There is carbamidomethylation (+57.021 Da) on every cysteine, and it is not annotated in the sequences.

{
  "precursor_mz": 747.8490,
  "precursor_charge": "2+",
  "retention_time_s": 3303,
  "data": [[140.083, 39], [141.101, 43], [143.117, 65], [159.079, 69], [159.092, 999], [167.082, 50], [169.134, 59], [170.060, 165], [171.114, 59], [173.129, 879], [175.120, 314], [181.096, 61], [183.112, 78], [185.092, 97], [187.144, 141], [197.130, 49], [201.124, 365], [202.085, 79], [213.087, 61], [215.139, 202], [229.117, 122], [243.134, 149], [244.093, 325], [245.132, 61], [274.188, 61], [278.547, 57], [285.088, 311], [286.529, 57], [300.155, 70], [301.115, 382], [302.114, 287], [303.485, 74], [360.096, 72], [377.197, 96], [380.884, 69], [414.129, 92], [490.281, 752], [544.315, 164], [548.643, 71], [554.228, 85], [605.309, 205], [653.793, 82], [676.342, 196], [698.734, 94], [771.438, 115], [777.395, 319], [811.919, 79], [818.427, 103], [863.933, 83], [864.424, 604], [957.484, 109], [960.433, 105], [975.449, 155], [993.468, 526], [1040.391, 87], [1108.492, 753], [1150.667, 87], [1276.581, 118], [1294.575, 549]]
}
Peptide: TVWDESTADLMAR (prob. 0.99)
Modifications: none | Theoretical neutral mass: 1493.6820 Da | Precursor error: +0.9 ppm | Share of listed intensity explained: 63% | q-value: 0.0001 | Protein match: Large ribosomal subunit protein mL38 (MMYC01_200680, A0A175WDH3) | Protein positions: 410-422 | Protein's organism: Madurella mycetomatis | Measured neutral mass: 1493.683 Da | Order not fixed by the main ion series: T1-V2, M11-A12
Assigned peaks: {"Imm-W": 159.092, "a2": 173.129, "y10": 1108.492, "y4": 490.281, "y8": 864.424, "y11": 1294.575, "y9": 993.468, "b2": 201.124, "y7": 777.395, "y1": 175.120, "internal-WD": 302.114, "y5": 605.309, "y6": 676.342, "y9-H2O": 975.449, "internal-DL": 229.117, "y3": 377.197, "b2-H2O": 183.112, "internal-ADL": 300.155, "internal-LM": 245.132}

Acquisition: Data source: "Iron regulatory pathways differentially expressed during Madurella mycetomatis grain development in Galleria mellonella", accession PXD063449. The sample was obtained from Madurella mycetomatis. Recorded for this sample: strain: MM55; material: mycelia; treatment: iron limitation; time: 7 days; medium: iron-deplete yeast nitrogen base with glucose and glutamine, pH 6.5; extract: SDS lysate, FASP tryptic digest. Enzymatic digestion was performed using trypsin. MS/MS on Q Exactive, fragmentation by HCD.